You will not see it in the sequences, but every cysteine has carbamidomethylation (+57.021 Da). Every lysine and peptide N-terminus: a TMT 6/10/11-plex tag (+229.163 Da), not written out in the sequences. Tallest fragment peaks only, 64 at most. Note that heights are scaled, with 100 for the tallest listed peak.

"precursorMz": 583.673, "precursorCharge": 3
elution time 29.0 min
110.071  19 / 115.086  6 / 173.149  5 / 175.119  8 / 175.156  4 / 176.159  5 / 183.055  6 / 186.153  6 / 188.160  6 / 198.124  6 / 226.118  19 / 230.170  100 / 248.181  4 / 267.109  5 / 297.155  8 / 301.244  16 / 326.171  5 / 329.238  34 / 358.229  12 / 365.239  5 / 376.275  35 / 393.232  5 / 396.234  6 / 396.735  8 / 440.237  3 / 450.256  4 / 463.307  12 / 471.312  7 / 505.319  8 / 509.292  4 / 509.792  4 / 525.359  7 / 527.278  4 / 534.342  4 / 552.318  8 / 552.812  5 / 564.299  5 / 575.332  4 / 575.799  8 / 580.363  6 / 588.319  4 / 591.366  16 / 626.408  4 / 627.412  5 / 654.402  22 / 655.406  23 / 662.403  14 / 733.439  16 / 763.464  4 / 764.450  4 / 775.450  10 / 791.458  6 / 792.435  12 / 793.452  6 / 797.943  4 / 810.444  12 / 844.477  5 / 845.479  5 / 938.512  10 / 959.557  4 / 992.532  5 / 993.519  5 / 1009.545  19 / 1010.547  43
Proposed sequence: VPVEHPQAAGASK (0.99)
PTMs: only the fixed ones; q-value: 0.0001; Protein match: Leucine-rich repeat and WD repeat-containing protein 1 (LRWD1, Q8BUI3); Position in protein: 212-224; Organism: Mus musculus; Neutral mass: 1747.997 Da
Labelled peaks:
376.275,y_1 +K
463.307,y_2 +S
534.342,y_3 +A
591.366,y_4 +G
662.403,y_5 +A
733.439,y_6 +A
329.238,b_1 +V
525.359,b_3 +PV
654.402,b_4 +E
791.458,b_5 +H
396.234,b_5^2+
844.477,y_7-NH3
301.244,a_1
626.408,a_4
763.464,a_5
297.155,int(PQA)
326.171,int(PVE)
110.071,imm H
230.170,whole tag
845.479,y_7-NH3 iso1

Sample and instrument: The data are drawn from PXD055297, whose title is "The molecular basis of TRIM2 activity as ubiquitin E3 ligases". Species in the dataset: Homo sapiens and Mus musculus. Sample conditions: method: TMT isobaric labelling, high pH reversed-phase fractionation, nanoLC-MS/MS DDA; fraction: fraction 11. Enzyme: trypsin. Ion dissociation was performed by HCD.